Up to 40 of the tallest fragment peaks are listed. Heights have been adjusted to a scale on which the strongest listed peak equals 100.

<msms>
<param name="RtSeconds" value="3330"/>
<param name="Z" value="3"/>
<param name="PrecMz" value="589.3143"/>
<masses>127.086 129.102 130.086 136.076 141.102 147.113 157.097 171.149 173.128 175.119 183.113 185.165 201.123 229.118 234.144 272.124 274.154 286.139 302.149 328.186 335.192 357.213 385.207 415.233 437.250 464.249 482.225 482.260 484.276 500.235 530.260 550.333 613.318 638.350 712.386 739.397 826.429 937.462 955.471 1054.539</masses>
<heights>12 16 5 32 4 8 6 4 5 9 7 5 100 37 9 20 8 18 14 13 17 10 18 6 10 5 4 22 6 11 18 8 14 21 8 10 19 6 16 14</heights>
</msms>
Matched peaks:
* 147.113 = y1
* 234.144 = y2
* 335.192 = y3
* 482.260 = y4
* 638.350 = y6
* 739.397 = y7
* 826.429 = y8
* 955.471 = y9
* 1054.539 = y10
* 229.118 = b2
* 286.139 = b3
* 385.207 = b4
* 500.235 = b5
* 613.318 = b6
* 712.386 = b7
* 129.102 = y1-H2O
* 130.086 = y1-NH3
* 464.249 = y4-H2O
* 937.462 = y9-H2O
* 482.225 = b5-H2O
* 201.123 = a2
* 357.213 = a4
* 157.097 = internal GV
* 272.124 = internal GVD
* 328.186 = internal VDI
Candidate: DLGVDIVVESTGVFTSK
Posterior probability: 99%
Elemental formula: C78H128N18O28
Source protein: Glyceraldehyde-3-phosphate dehydrogenase (gapA, F4LQV2)
Specificity: one end was not made by the enzyme

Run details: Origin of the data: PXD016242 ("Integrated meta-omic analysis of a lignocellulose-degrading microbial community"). Conditions of this sample: organism: SEM1b microbial consortium (Ruminiclostridium thermocellum, Coprothermobacter proteolyticus, Methanothermobacter thermautotrophicus and others); material: cells from culture; medium: spruce cellulose medium; time: 13 h. Protease for the digest: trypsin. How were the spectra acquired? On Q Exactive, using HCD.